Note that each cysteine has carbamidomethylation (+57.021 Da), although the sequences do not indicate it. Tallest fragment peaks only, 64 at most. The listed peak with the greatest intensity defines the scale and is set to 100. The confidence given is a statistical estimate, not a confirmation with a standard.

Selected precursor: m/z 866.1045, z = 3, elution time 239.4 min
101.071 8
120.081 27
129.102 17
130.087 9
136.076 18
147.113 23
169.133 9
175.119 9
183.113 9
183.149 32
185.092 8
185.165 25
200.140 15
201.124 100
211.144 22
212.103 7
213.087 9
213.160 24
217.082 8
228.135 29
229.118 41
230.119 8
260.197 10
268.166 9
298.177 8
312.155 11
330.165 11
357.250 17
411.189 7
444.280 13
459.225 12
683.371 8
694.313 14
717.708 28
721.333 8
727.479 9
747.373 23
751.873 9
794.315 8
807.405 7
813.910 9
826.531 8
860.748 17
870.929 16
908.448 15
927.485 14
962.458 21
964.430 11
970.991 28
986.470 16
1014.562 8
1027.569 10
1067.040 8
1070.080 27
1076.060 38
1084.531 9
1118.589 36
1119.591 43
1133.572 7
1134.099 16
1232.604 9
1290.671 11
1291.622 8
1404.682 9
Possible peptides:
1) DITDPLSLNTCTDEGHVVLASPLK selected as M+1, 90%
Modifications: only the fixed ones; Calculated monoisotopic mass: 2594.2898 Da; Backbone bonds with an ion: 12 of 23; From protein: 7SK snRNA methylphosphate capping enzyme (MEPCE, Q7L2J0); Organism: Homo sapiens; Residues whose order the peaks leave open: D1-I2, P5-L6, S7-L8, T10-C11, T12-H16, V17-A20
Explained peaks: [(129.102, "y1-18"), (130.087, "y1-17"), (147.113, "y1"), (201.124, "a2"), (229.118, "b2"), (260.197, "y2"), (298.177, "internal-PLS"), (312.155, "b3-18"), (330.165, "b3"), (357.250, "y3"), (444.280, "y4"), (683.371, "y13^2"), (813.910, "y15^2"), (826.531, "y8"), (870.929, "y16^2"), (970.991, "y18^2"), (1076.060, "y20^2"), (1133.572, "y21^2")]

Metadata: organism=Homo sapiens. Sample details: material: cell line; strain: A2780CP70. Cleavage enzyme: trypsin. Method used for fragmentation: HCD.